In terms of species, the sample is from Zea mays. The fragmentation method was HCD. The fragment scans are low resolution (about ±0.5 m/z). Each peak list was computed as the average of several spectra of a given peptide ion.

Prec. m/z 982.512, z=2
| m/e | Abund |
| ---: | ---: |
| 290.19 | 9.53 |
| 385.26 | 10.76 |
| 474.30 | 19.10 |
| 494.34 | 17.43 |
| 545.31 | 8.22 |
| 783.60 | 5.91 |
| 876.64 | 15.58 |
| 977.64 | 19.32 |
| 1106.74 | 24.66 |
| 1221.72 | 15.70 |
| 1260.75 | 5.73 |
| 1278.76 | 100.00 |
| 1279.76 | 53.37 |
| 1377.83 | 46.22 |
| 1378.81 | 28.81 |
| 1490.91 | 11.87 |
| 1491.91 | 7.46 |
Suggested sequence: IAEC[+57.0215]LVGDETGIIVFTAR [probable, 90%]
Elemental formula: C86H142N22O28S
Theoretical neutral mass: 1963.0085 Da
Matched intensity: 91%
Backbone bonds with an ion: 8 of 17
Explained peaks:
  1278.76 y(12)
  1279.76 y(12) 13C
  1377.83 y(13)
  1378.81 y(13) 13C
  1106.74 y(10)
  977.64 y(9)
  474.30 b(4)
  494.34 y(4)
  1221.72 y(11)
  876.64 y(8)
  1490.91 y(14)
  1491.91 y(14) 13C
  1260.75 y(12)-H2O